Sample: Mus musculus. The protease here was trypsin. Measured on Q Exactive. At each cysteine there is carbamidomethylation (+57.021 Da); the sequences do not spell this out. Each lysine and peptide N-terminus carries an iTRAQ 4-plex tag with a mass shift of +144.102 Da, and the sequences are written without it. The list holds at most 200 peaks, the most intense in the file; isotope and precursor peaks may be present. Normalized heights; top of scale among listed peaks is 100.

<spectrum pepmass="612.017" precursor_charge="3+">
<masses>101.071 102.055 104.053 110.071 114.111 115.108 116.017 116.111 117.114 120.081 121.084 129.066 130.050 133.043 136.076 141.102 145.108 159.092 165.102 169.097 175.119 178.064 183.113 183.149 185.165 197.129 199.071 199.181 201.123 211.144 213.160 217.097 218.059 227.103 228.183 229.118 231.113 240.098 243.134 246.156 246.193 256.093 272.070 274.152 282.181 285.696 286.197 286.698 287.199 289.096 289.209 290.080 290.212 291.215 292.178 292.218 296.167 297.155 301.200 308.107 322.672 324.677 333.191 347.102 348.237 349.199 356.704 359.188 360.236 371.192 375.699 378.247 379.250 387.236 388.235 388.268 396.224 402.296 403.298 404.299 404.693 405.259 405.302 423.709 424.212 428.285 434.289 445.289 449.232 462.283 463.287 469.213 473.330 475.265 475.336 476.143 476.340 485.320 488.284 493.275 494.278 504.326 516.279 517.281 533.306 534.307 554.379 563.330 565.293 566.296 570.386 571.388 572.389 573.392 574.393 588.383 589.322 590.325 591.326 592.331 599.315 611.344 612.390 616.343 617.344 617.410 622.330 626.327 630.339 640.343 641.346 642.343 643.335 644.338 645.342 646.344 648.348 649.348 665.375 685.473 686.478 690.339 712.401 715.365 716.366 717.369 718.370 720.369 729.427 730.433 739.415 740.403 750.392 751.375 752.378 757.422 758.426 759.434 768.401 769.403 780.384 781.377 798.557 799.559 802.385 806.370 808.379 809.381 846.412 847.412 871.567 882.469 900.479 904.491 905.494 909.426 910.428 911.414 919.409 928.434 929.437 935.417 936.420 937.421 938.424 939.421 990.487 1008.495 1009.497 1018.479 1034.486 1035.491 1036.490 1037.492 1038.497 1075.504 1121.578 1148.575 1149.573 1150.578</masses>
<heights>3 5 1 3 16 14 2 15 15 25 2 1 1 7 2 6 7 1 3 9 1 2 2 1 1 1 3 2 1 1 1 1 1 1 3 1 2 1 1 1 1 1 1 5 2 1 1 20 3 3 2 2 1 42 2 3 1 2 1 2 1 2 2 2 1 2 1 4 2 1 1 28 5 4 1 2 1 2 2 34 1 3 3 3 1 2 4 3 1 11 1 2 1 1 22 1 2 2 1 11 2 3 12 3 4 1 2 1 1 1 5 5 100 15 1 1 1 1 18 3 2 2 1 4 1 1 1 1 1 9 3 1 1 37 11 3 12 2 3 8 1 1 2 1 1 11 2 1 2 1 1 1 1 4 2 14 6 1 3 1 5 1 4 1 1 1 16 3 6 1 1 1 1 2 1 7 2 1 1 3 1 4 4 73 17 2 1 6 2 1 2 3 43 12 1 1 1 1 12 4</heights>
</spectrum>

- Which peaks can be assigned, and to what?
  291.215 = y1 +K | 404.299 = y2 +L | 475.336 = y3 +A | 572.389 = y4 +P | 286.698 = y4^2 | 685.473 = y5 +I | 798.557 = y6 +L | 292.178 = b1 +F | 349.199 = b2 +G | 462.283 = b3 +L | 591.326 = b4 +E | 648.348 = b5 +G | 808.379 = b6 +C | 937.421 = b7 +E | 1036.490 = b8 +V | 1149.573 = b9 +L | 554.379 = y4-H2O | 630.339 = b5-H2O | 919.409 = b7-H2O | 1018.479 = b8-H2O | 434.289 = a3 | 563.330 = a4 | 780.384 = a6 | 909.426 = a7 | 1008.495 = a8 | 1121.578 = a9 | 141.102 = internal PA-CO | 169.097 = internal PA | 183.149 = internal IP-CO | 185.165 = internal VL-CO | 201.123 = internal EV-CO | 211.144 = internal IP | 213.160 = internal VL | 218.059 = internal GC | 229.118 = internal EV | 243.134 = internal LE | 272.070 = internal CE-H2O | 282.181 = internal IPA | 290.080 = internal CE | 347.102 = internal EGC | 476.143 = internal EGCE | 102.055 = immonium E | 120.081 = immonium F | 133.043 = immonium C(cam) | 145.108 = whole tag | 114.111 = reporter ion | 115.108 = reporter ion | 116.111 = reporter ion | 117.114 = reporter ion | 121.084 = immonium F 13C | 287.199 = y4^2 13C | 292.218 = y1 13C | 405.302 = y2 13C | 463.287 = b3 13C | 476.340 = y3 13C | 573.392 = y4 13C | 574.393 = y4 13C2 | 592.331 = b4 13C | 649.348 = b5 13C | 686.478 = y5 13C | 799.559 = y6 13C | 809.381 = b6 13C | 910.428 = a7 13C | 938.424 = b7 13C | 939.421 = b7 13C2 | 1009.497 = a8 13C | 1037.492 = b8 13C | 1038.497 = b8 13C2 | 1150.578 = b9 13C

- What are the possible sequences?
  FGLEGCEVLIPALK [firm]

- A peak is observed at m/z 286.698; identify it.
  The ion y4^2 accounts for m/z 286.698: the last 4 residues (PALK), charge 2+.

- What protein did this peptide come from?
  2-oxoglutarate dehydrogenase complex component E1 (Ogdh, Q60597), residues 278 to 291.

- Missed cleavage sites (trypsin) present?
  Count: 0.